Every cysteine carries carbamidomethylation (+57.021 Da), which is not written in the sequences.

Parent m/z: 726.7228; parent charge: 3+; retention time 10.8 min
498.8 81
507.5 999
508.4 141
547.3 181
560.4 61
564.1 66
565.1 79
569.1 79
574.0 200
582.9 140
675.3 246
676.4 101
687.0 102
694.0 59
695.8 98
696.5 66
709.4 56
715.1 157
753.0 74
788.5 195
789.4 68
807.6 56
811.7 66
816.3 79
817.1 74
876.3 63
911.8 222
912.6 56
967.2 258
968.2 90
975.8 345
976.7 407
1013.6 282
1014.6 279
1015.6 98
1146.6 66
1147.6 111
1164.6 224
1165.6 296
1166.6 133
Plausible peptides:
* VQQAELHTGSLPQ(deam)IQSTALR (confidence 50%)
* VQQ(deam)AELHTGSLPQIQSTALR (confidence 15%)
* VQ(deam)QAELHTGSLPQIQSTALR (confidence 15%)
* VQQAELHTGSLPQIQ(deam)STALR (confidence 10%)
Localization is not certain.
Protein match: Acetyl-CoA carboxylase 1 (Acaca, Q5SWU9); Residues: 825-844; Organism: Mus musculus; Measured neutral mass: 2177.147 Da
Assignments under the best match: 975.8 y18²⁺ | 1014.6 y9 | 967.2 y18-H2O²⁺ | 675.3 y6 | 1164.6 b11 | 574.0 b11-H2O²⁺ | 788.5 y7 | 547.3 y5 | 582.9 b11²⁺ | 687.0 y13²⁺ or b13-H2O²⁺ | 676.4 y6 M+1 | 1015.6 y9 M+1 | 695.8 b13²⁺ | 816.3 b15²⁺ | 1146.6 b11-H2O

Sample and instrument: Organism of origin: Mus musculus. Sample conditions: strain: Neuro2a; material: cells; treatment: biotin; extract: streptavidin pull-down, SDS-PAGE gel slice, in-gel trypsin digest; method: nanoLC C18, LTQ-Orbitrap Velos Pro, data-dependent CID. Digestion of the proteins employed trypsin. Fragment masses are of low resolution, good to about 0.5 m/z.